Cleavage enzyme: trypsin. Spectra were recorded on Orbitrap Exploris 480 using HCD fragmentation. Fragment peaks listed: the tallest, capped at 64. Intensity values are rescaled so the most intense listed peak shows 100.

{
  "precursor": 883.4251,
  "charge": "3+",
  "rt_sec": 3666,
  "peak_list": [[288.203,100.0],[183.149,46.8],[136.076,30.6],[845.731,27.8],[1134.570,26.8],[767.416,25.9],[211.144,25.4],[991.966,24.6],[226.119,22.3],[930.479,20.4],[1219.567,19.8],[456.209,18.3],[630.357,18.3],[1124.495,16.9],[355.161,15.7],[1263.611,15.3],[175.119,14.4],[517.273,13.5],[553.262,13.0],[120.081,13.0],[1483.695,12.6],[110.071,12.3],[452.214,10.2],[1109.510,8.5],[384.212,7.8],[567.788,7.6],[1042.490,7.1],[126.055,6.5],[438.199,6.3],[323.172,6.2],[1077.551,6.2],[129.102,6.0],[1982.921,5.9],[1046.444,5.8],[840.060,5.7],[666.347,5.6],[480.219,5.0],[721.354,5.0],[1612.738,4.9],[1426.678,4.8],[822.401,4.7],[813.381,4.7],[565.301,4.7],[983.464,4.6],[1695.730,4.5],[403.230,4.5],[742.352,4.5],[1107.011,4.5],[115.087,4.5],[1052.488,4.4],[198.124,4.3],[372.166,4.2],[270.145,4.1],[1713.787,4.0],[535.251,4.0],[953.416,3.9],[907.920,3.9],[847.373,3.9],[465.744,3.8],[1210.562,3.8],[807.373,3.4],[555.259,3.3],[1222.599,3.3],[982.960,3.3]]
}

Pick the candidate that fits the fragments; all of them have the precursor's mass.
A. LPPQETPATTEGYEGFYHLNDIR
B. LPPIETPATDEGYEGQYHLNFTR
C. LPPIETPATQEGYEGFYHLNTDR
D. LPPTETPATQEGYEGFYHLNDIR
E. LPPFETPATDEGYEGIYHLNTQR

The answer is LPPQETPATTEGYEGFYHLNDIR, option A. Matched b and y ion counts: 28 for A, 4 for B, 3 for C, 20 for D and 3 for E.

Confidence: 99%
What each peak is: 175.119 [y1 +R] | 288.203 [y2 +I] | 403.230 [y3 +D] | 517.273 [y4 +N] | 630.357 [y5 +L] | 767.416 [y6 +H] | 384.212 [y6++] | 930.479 [y7 +Y] | 465.744 [y7++] | 1077.551 [y8 +F] | 1134.570 [y9 +G] | 567.788 [y9++] | 1263.611 [y10 +E] | 1426.678 [y11 +Y] | 1483.695 [y12 +G] | 742.352 [y12++] | 1612.738 [y13 +E] | 1713.787 [y14 +T] | 907.920 [y15++ +T] | 1982.921 [y17 +PA] | 991.966 [y17++] | 1042.490 [y18++ +T] | 1107.011 [y19++ +E] | 1219.567 [y21++ +PQ] | 813.381 [y21+++] | 845.731 [y22+++ +P] | 211.144 [b2 +LP] | 565.301 [b5 +PQE] | 666.347 [b6 +T] | 1222.599 [b12] | 982.960 [y17-H2O++] | 1210.562 [y21-H2O++] | 183.149 [a2] | 198.124 [int. PQ-CO] | 226.119 [int. PQ] | 270.145 [int. TPA] | 323.172 [int. PPQ] | 355.161 [int. PQE] | 452.214 [int. PPQE] | 456.209 [int. PQET] | 480.219 [int. HLND] | 553.262 [int. PPQET] | 110.071 [imm. H] | 120.081 [imm. F] | 136.076 [imm. Y] | 983.464 [y17-H2O++ isotope]